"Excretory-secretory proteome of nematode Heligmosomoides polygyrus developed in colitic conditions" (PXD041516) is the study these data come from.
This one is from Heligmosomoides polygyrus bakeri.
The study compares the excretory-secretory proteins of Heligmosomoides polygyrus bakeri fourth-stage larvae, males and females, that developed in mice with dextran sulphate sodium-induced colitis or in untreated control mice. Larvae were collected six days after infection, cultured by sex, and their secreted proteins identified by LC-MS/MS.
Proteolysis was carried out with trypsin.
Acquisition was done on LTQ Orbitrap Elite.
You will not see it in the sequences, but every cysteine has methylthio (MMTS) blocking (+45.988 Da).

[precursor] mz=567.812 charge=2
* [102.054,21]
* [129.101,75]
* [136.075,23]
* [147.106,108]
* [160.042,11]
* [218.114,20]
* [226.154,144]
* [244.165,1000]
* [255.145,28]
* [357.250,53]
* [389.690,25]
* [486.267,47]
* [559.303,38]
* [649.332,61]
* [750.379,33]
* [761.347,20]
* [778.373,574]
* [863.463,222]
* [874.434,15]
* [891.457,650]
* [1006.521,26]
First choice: RISEYEIPK (99%)
Modified residues: none | Calculated mass: 1133.6081 Da | Bonds covered: 4 of 8 | Source protein: Transthyretin-related-1 (ttr-1, G3C8V9) | Position in protein: 96-104 | Observed mass: 1133.609 Da | Stretches of unproven order: R1-E4, P8-K9
Peak identities: y_2 at 244.165, y_3 at 357.250, b_4 at 486.267, b_5 at 649.332, b_6 at 778.373, b_6 2+ at 389.690, b_7 at 891.457, y_1-H2O at 129.101, y_2-H2O at 226.154, b_6-NH3 at 761.347, b_7-NH3 at 874.434, a_6 at 750.379, a_7 at 863.463, p-NH3 2+ at 559.303, imm E at 102.054, imm Y at 136.075